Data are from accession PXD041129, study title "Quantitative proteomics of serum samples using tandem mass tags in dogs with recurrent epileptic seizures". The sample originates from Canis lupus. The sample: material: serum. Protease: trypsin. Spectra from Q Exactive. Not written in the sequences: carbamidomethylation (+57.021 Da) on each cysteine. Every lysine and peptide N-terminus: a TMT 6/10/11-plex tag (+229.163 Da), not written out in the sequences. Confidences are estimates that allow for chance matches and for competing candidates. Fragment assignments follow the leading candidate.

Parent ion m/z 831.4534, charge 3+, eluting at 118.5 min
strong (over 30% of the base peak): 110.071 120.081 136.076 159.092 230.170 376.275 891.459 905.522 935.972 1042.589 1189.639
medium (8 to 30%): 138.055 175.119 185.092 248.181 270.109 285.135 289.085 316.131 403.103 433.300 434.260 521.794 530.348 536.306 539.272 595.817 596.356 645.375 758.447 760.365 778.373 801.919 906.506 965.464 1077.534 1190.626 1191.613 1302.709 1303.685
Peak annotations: y1 at 175.119 | y6 at 645.375 | y7 at 758.447 | y8 at 905.522 | y9 at 1042.589 | y9++ at 521.794 | y10 at 1189.639 | y11 at 1302.709 | b2 at 434.260 | b5 at 778.373 | b6 at 891.459 | b7 at 1077.534 | b8 at 1190.626 | b9 at 1303.685 | b5-H2O at 760.365 | internal-FH at 285.135 | imm. H at 110.071 | imm. F at 120.081 | imm. W at 159.092 | whole tag at 230.170
Peptide: GFPCSLWILFHFLTVQAAR - confident
Mass error: -0.7 ppm
Matched intensity: 64%
Bonds covered: 11 of 18
From protein: Sulfhydryl oxidase (QSOX1, A0A8C0PUZ8)
Observed mass: 2491.338 Da
Residues the ladder does not order: G1-F2, P3-S5, T14-A18